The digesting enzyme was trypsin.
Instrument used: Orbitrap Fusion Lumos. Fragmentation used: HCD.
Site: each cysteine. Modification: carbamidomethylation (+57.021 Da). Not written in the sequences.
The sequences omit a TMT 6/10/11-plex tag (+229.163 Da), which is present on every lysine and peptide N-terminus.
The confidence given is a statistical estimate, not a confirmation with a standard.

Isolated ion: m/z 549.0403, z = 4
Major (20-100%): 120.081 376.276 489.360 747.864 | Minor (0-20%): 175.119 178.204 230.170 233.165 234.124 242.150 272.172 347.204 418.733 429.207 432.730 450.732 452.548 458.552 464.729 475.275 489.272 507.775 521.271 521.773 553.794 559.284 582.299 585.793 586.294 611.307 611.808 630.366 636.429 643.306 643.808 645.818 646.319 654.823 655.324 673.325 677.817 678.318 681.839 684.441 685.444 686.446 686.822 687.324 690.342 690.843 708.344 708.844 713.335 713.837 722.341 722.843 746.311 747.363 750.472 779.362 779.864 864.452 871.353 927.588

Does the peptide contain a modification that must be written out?
Yes. Modification entry: oxidation on M4.

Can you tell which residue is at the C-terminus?
Lysine (K).

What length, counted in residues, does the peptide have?
It has 14 residues.

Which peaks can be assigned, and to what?
y1 +K = 376.276; y2 +I = 489.360; y3 +F = 636.429; y4 +N = 750.472; b5^2 = 464.729; b6^2 +L = 521.271; b7^2 +E = 585.793; b8^2 +D = 643.306; b8^3 = 429.207; b9^2 +S = 686.822; b10^2 +A = 722.341; b11^2 +N = 779.362; b5-CH4SO = 864.452; b9-H2O^2 = 677.817; b10-H2O^2 = 713.335; F immonium = 120.081; cleaved tag = 230.170; b6^2 isotope = 521.773; b7^2 isotope = 586.294; b8^2 isotope = 643.808; b9-H2O^2 isotope = 678.318; b10-H2O^2 isotope = 713.837; b10^2 isotope = 722.843; b11^2 isotope = 779.864

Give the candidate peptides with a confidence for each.
REEM(ox)HLEDSANFIK (very high, 99%)

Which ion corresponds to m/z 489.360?
At m/z 489.360: y2, corresponding to the last 2 residues (IK), charge 1+.